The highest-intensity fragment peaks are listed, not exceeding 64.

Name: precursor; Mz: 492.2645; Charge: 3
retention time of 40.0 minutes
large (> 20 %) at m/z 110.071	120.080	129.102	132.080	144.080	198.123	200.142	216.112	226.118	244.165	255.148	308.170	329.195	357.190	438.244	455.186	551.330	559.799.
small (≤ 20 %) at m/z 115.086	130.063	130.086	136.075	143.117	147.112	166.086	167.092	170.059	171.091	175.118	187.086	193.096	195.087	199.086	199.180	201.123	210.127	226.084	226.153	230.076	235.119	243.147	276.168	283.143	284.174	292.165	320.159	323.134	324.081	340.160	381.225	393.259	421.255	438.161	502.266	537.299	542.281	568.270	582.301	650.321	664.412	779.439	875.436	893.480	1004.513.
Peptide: (cam)-WLPQNDLLGHPK - 35%
Peak identities:
- imm(H), 110.071
- y1-H2O, 129.102
- y1-NH3, 130.086
- y1, 147.112
- internal GH-CO, 167.092
- internal GH, 195.087
- internal PQ-CO, 198.123
- a1, 216.112
- internal PQ, 226.118
- y2-H2O, 226.153
- internal ND, 230.076
- internal HP, 235.119
- y2, 244.165
- y5^2, 276.168
- internal LGH, 308.170
- a2, 329.195
- internal PQN, 340.160
- b2, 357.190
- y3, 381.225
- internal LLGH, 421.255
- y4, 438.244
- internal PQND, 455.186
- y9-H2O^2, 502.266
- y5, 551.330
- y10^2, 559.799
- internal PQNDL, 568.270
- b4, 582.301
- y6, 664.412
- y7, 779.439
- y8, 893.480
- y9-NH3, 1004.513

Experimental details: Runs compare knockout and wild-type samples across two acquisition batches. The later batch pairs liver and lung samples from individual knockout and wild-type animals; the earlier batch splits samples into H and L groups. Experimental condition: material: liver. The proteins were cleaved with trypsin. The method of fragmentation was HCD.